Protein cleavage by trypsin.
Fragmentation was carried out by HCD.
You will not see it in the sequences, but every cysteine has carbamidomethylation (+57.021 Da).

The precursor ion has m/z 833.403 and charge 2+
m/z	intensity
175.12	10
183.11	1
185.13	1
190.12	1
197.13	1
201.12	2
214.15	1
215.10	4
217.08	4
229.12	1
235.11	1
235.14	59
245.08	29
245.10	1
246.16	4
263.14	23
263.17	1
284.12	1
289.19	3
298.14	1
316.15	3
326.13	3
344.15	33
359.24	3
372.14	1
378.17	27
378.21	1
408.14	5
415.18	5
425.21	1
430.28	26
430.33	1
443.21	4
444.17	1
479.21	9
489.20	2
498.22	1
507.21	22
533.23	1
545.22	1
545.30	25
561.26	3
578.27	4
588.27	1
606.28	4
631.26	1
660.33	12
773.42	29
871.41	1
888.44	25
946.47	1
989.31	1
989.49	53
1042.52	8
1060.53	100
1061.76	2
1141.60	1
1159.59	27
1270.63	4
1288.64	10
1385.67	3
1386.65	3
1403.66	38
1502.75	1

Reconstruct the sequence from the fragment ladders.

The uncharged mass of the precursor at m/z 833.403 (2+) is 1664.791 Da.

In the y series, reading runs from the C-terminus and begins at water plus a proton (19.018):
y1 175.12: +156.10 = R
y2 246.16: +71.04 = A
y3 359.24: +113.08 = L/I
y4 430.28: +71.04 = A
y5 545.30: +115.02 = D
y6 660.33: +115.03 = D
y7 773.42: +113.09 = L/I
y8 888.44: +115.02 = D
y9 989.49: +101.05 = T
y10 1060.53: +71.04 = A
y11 1159.59: +99.06 = V
y12 1288.64: +129.05 = E
y13 1403.66: +115.02 = D
From the end of the y ladder to the whole peptide (MH+): 262.14 = maybe V + Y; order not shown

From a start of one proton (1.007), the b ions read from the N-terminal end:
b2 263.14: +262.13 = maybe V + Y; order not shown
b3 378.17: +115.03 = D
b4 507.21: +129.04 = E
b5 606.28: +99.07 = V

Sequence with mass gaps: <262.13>DEVATDLDDALAR. Mass does not tell L from I, so L stands for either.

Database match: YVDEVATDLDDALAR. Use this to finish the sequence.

262.13 = YV (calculated 262.132)
Total: 1664.789 Da calculated, 1664.791 Da from the precursor.

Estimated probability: 99%
Ions assigned:
y1+	175.12
internal-AL	185.13
internal-EV-CO	201.12
internal-VD	215.10
internal-TD	217.08
internal-EV	229.12
a2+	235.14
internal-DE	245.08
y2+	246.16
b2+	263.14
internal-VDE-H2O	326.13
internal-VDE	344.15
y3+	359.24
b3+	378.17
y4+	430.28
internal-VDEV	443.21
a4+	479.21
b4-H2O+	489.20
b4+	507.21
y5+	545.30
b5-H2O+	588.27
b5+	606.28
y6+	660.33
y7+	773.42
y8-NH3+	871.41
y8+	888.44
y9+	989.49
y10-H2O+	1042.52
y10+	1060.53
y11+	1159.59
y12-H2O+	1270.63
y12+	1288.64
y13-H2O+	1385.67
y13+	1403.66